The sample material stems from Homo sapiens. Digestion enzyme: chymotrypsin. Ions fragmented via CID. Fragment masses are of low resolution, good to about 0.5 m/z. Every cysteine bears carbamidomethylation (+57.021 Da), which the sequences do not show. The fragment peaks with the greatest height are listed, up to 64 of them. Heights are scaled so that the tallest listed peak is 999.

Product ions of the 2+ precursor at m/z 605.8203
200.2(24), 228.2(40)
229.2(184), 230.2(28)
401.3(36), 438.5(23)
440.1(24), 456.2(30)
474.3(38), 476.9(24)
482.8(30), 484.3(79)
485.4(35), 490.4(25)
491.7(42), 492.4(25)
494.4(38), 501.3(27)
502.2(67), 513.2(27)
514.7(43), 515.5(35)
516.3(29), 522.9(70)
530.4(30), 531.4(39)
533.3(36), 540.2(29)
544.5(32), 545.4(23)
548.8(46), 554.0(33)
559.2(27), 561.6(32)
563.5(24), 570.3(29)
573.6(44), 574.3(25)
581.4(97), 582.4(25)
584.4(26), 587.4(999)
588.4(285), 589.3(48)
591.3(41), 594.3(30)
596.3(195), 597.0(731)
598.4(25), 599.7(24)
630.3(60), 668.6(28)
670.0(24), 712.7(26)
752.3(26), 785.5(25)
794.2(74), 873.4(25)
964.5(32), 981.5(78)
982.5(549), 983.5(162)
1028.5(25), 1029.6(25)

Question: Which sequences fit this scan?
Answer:
1. KTPESSPPGTPI - confident, 99%

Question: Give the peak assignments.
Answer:
229.2 → y2
456.2 → b4
484.3 → y5
485.4 → y5 isotope
581.4 → y6
582.4 → y6 isotope
597.0 → precursor-H2O++
630.3 → b6
964.5 → b10-H2O
981.5 → y10
982.5 → b10
983.5 → b10 isotope